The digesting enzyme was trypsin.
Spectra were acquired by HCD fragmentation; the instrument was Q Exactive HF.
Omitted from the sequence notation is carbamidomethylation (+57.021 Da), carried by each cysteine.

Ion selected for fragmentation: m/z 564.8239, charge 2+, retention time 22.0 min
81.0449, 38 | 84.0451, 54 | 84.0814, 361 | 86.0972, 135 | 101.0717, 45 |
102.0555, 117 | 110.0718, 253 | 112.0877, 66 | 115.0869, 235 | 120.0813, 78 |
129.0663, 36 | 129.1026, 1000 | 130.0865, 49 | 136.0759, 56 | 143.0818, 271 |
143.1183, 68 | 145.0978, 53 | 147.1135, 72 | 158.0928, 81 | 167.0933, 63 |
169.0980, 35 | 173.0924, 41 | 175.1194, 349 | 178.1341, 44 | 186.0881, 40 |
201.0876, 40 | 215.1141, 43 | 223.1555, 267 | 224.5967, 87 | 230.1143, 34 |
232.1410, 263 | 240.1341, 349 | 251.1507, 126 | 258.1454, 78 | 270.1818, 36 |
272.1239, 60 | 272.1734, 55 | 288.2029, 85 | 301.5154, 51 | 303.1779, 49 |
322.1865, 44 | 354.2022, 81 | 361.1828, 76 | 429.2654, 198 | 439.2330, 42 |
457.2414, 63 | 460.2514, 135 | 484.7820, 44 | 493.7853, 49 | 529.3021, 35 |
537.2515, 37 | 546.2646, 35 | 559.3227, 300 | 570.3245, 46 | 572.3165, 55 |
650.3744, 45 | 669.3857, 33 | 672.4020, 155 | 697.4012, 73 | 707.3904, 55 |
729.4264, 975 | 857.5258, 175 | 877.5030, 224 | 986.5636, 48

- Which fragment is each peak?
  84.0451: Imm-E-18
84.0814: Imm-K-17
86.0972: Imm-L/I
102.0555: Imm-E
112.0877: Imm-R-17
115.0869: a2
143.0818: b2
158.0928: y1-17
173.0924: int. AE-28
175.1194: y1
201.0876: int. AE
215.1141: y2-17
232.1410: y2
240.1341: int. EK-18
258.1454: int. EK
270.1818: int. GIV
272.1239: b3
361.1828: y3
429.2654: y8^2
439.2330: b5-18
457.2414: b5
460.2514: y4
484.7820: y9-18^2
493.7853: y9^2
529.3021: y10^2
559.3227: y5
570.3245: b6
672.4020: y6
729.4264: y7
857.5258: y8
986.5636: y9

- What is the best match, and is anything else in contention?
  AAEKGIVVEGR [0.99]

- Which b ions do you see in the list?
  b2, b3, b5 and b6.

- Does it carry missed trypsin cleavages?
  1, after K4.